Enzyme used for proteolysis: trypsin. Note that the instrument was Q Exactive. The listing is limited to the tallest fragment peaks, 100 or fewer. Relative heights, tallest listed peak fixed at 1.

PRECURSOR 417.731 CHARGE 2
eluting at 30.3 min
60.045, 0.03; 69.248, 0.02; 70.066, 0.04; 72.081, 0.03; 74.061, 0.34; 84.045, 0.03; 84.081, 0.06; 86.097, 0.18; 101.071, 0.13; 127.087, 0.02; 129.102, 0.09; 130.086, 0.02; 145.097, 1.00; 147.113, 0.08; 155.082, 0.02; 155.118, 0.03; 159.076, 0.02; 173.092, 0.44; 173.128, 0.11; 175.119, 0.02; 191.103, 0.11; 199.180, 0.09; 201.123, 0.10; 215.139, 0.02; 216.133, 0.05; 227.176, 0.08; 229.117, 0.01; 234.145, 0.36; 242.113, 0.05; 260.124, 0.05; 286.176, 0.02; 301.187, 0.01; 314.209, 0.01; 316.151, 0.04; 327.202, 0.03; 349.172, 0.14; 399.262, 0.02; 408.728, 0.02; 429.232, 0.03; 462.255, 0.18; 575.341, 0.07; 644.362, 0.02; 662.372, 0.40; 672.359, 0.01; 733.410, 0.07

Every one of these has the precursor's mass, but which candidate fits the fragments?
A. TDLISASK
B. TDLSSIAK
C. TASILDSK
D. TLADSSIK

TASILDSK (C). Count of matched b and y ions: 3 for A, 2 for B, 9 for C and 4 for D.

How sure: 99%
Peak assignments: 147.11 is y1; 234.15 is y2; 349.17 is y3; 462.26 is y4; 575.34 is y5; 662.37 is y6; 733.41 is y7; 173.09 is b2; 260.12 is b3; 129.10 is y1-H2O; 130.09 is y1-NH3; 216.13 is y2-H2O; 644.36 is y6-H2O; 155.08 is b2-H2O; 242.11 is b3-H2O; 74.06 is a1; 145.10 is a2; 408.73 is parent-H2O 2+; 159.08 is int. AS; 173.13 is int. SI-CO; 199.18 is int. IL-CO; 201.12 is int. SI; 227.18 is int. IL; 229.12 is int. LD; 314.21 is int. SIL; 316.15 is int. LDS; 429.23 is int. SILD; 60.05 is imm. S; 84.08 is imm. K-NH3; 86.10 is imm. L/I